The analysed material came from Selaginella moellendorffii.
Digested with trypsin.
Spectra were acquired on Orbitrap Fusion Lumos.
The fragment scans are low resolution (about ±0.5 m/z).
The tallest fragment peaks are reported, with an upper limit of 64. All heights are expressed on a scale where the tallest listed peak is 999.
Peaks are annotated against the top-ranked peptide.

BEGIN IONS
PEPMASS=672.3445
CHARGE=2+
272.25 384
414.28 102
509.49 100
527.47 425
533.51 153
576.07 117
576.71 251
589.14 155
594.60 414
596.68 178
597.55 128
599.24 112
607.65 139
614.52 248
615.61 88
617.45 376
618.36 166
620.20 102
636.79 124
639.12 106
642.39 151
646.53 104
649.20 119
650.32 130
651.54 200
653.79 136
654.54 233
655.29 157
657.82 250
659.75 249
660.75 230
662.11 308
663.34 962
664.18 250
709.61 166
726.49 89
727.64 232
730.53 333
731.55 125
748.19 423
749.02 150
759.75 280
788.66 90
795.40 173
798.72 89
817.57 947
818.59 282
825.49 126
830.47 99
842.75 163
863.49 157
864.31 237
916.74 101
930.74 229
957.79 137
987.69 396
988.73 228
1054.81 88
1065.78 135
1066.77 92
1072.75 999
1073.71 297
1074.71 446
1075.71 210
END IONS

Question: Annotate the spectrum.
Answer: y2 (272.25); b5 (414.28); b6-H2O (509.49); b6 (527.47); y11 2+ (594.60); b7 (614.52); b7 13C (615.61); y5 (617.45); y5 13C (618.36); precursor-H2O 2+ (663.34); b8-H2O (709.61); b8 (727.64); y6 (730.53); y6 13C (731.55); y7 (817.57); y7 13C (818.59); b9 (842.75); y8 (930.74); b10 (957.79); y9 (987.69); y9 13C (988.73); b11 (1072.75); b11 13C (1073.71); y10 (1074.71); y10 13C (1075.71)

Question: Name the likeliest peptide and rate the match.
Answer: GVISGLSLDDDPR (99%)

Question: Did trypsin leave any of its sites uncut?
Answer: Missed cleavages: none.

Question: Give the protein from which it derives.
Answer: Carbohydrate kinase FGGY C-terminal domain-containing protein (SELMODRAFT_233836, D8SF02), residues 299 to 311; number of other genes with the same peptide: 1.

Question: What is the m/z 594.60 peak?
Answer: That's y11 2+ at m/z 594.60, in other words the last 11 residues (ISGLSLDDDPR), charge 2+.